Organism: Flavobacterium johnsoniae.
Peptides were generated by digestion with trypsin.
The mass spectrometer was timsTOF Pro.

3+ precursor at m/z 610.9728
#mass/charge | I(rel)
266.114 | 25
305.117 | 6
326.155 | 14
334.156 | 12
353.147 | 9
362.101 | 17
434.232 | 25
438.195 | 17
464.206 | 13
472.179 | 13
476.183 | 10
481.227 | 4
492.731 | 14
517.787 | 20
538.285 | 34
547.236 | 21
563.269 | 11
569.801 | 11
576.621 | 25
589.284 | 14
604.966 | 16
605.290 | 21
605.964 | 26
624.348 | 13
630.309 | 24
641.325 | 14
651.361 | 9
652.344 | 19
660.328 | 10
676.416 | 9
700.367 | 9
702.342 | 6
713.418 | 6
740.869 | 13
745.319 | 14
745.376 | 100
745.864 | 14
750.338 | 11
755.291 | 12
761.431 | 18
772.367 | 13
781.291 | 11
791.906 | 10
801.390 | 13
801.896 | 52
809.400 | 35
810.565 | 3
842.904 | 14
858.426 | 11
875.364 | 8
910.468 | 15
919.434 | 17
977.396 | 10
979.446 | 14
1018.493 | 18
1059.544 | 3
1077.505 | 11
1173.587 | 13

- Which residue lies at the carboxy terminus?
  Lysine (K).

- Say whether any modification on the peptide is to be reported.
  Modifications to report: none.

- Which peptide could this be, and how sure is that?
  {"NVQDAIDEGKVVEETGK": "secure"}

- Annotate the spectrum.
  434.232: y4, 538.285: y10++, 563.269: y5, 604.966: p-H2O+++, 605.290: p-NH3+++, 641.325: b6, 652.344: y12++, 745.376: y14++, 809.400: y15++, 842.904: b16++, 1173.587: y11-NH3